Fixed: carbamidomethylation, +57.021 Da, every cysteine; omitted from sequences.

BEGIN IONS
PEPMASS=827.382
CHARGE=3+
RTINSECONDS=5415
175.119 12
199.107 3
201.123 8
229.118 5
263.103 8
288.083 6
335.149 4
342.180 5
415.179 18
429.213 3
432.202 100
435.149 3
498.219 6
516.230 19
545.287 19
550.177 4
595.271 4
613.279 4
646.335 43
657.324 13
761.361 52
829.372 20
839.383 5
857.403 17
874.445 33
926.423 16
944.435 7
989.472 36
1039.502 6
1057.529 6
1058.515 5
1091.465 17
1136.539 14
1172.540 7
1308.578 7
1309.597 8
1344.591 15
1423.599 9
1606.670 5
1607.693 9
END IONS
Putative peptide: TPTDTPPFSLDGDFDLDTLPCR
Est. probability: 98%
Modified residues: only the fixed ones | Elemental formula: C108H162N26O39S | Calculated mass: 2479.1213 Da | Matched intensity: 89% | Bond coverage: 17 of 21 | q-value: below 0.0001
Fragment annotation: y1 at 175.119 | y2 at 335.149 | y3 at 432.202 | y4 at 545.287 | y5 at 646.335 | y6 at 761.361 | y7 at 874.445 | y8 at 989.472 | y9 at 1136.539 | y11 at 1308.578 | y12 at 1423.599 | b2 at 199.107 | b4 at 415.179 | b5 at 516.230 | b6 at 613.279 | b8 at 857.403 | b9 at 944.435 | b10 at 1057.529 | b11 at 1172.540 | b13 at 1344.591 | y7-NH3 2+ at 429.213 | b5-H2O at 498.219 | b6-H2O at 595.271 | b8-H2O at 839.383 | b9-H2O at 926.423 | b10-H2O at 1039.502 | int(SL) at 201.123 | int(LD) at 229.118 | int(DF) at 263.103 | int(DGD) at 288.083 | int(PPF) at 342.180 | int(DGDF) at 435.149 | int(PPFSLD) at 657.324

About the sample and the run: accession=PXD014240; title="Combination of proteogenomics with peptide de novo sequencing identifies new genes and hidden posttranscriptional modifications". In terms of species, the sample is from Sordaria macrospora. Sample details: strain: R19027 (wild type); genotype: wild type; genome: PRJNA391581; material: mycelium; time: 7 days; medium: BMM liquid medium; method: trypsin digestion, pH 8. Protease for the digest: trypsin.